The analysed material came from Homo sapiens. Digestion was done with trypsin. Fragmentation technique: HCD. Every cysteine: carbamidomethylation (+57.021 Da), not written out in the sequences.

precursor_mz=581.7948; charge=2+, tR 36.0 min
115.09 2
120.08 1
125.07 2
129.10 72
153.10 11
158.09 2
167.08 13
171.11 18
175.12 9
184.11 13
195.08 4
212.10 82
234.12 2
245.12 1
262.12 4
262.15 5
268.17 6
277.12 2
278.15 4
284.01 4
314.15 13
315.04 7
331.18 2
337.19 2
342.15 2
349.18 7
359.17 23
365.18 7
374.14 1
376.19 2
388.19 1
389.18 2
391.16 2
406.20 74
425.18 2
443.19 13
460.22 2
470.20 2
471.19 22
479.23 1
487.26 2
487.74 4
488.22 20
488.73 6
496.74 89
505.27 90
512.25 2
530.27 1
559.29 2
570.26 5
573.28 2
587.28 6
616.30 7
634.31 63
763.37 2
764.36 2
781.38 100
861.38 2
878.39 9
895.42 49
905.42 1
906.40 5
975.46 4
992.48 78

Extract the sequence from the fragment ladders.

Neutral precursor mass: 1161.575 Da, from m/z 581.7948 at charge 2+.

y ions, from the C-terminus, starting at water plus a proton (19.018):
y1 175.12: +156.10 = R
y2 262.15: +87.03 = S
y3 349.18: +87.03 = S
y4 406.20: +57.02 = G
y5 505.27: +99.07 = V
y6 634.31: +129.04 = E
y7 781.38: +147.07 = F
y8 895.42: +114.04 = N
y9 992.48: +97.06 = P
The gap from the last y ion to the whole peptide (MH+) is 170.10, which corresponds to a gap that fits A + V, or G + L/I (order open)

The b ladder begins at 1.007 (a proton) and is read from the N-terminus:
b? 171.11: +170.10 = a gap that fits A + V, or G + L/I (order open)
b? 268.17: +97.06 = P

Reading, N- to C-terminus: [170.10 Da]PNFEVGSSR (unresolved stretches are given as masses).

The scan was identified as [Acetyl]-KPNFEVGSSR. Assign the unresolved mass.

[Acetyl]-K weighs 170.106, for the gap of 170.10.
Calculated mass 1161.578 Da; observed 1161.575 Da.

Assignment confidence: 0.99
Annotated peaks:
ion	m/z
y(1)	175.12
y(2)	262.15
y(3)	349.18
y(4)	406.20
y(5)	505.27
y(6)	634.31
y(7)	781.38
y(8)	895.42
y(9)	992.48
y(9)++	496.74
b(1)	171.11
b(2)	268.17
y(1)-NH3	158.09
y(2)-NH3	245.12
y(3)-H2O	331.18
y(4)-H2O	388.19
y(4)-NH3	389.18
y(5)-H2O	487.26
y(6)-H2O	616.30
y(7)-H2O	763.37
y(8)-NH3	878.39
y(9)-NH3	975.46
y(9)-H2O++	487.74
b(3)-NH3	365.18
b(4)-NH3	512.25
p-NH3++	573.28
int. PN-CO	184.11
int. PN	212.10
int. NF-CO	234.12
int. NF	262.12
int. FE	277.12
int. PNF	359.17
int. FEV	376.19
int. NFE	391.16
int. PNFE	488.22
int. PNFEV	587.28
Imm-F	120.08